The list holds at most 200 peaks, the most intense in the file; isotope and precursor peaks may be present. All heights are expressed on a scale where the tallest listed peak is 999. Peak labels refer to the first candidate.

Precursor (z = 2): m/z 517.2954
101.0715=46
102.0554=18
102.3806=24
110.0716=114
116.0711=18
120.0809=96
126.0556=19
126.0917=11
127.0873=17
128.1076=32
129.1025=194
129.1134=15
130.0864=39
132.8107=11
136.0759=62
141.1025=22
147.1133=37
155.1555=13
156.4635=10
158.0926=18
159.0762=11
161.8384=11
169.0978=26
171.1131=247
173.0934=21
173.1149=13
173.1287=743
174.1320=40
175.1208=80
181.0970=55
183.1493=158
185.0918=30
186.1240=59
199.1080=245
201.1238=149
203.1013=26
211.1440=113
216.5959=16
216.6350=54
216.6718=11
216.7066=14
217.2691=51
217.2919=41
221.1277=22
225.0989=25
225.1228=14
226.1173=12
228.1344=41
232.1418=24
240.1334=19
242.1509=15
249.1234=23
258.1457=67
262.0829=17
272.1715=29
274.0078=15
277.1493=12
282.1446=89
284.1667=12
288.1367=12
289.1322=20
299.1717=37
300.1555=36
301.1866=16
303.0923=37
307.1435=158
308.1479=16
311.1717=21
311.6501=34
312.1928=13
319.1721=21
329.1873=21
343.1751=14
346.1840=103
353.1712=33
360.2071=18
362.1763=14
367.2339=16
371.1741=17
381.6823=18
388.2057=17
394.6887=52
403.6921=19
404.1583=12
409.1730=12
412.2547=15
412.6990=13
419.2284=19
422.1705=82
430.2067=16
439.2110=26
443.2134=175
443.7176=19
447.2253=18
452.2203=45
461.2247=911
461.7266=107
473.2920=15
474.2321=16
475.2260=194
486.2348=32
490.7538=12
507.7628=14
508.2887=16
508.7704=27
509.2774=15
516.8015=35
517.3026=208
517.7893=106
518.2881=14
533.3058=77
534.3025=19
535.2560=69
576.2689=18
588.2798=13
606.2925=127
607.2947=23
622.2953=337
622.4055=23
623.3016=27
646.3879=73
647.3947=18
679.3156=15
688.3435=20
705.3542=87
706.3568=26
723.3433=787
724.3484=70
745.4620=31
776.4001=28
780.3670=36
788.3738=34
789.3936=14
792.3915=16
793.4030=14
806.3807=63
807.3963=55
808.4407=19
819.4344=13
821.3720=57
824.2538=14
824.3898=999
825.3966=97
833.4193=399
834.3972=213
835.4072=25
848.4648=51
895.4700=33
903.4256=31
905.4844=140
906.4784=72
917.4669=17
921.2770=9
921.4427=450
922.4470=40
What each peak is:
mz,ion
175.1208,y1
232.1418,y2
319.1721,y3
533.3058,y5
646.3879,y6
745.4620,y7
848.4648,y8
905.4844,y9
186.1240,b2
289.1322,b3
388.2057,b4
158.0926,y1-NH3
258.1457,y5-H2O(2+)
169.0978,b2-NH3
371.1741,b4-NH3
360.2071,a4
508.2887,prec-H2O(2+)
129.1134,immonium R
647.3947,y6 iso1
Possible sequences: {"KGCVITISGR": "90%"}
Mods: none
Chemical formula: C43H80N14O13S
Bonds covered: 8 of 9
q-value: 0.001
Source protein: Cytosolic acyl coenzyme A thioester hydrolase (ACOT7, O00154)
Residues: 286-295
Species: Homo sapiens
Precursor neutral mass: 1032.576 Da
Residues whose order the peaks leave open: T6-I7

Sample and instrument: Derived from Homo sapiens. Recorded for this sample: material: brain tissue; clinical group: idiopathic Parkinson's disease. The enzyme used for digestion was trypsin. Acquisition details: instrument Q Exactive HF, fragmentation HCD.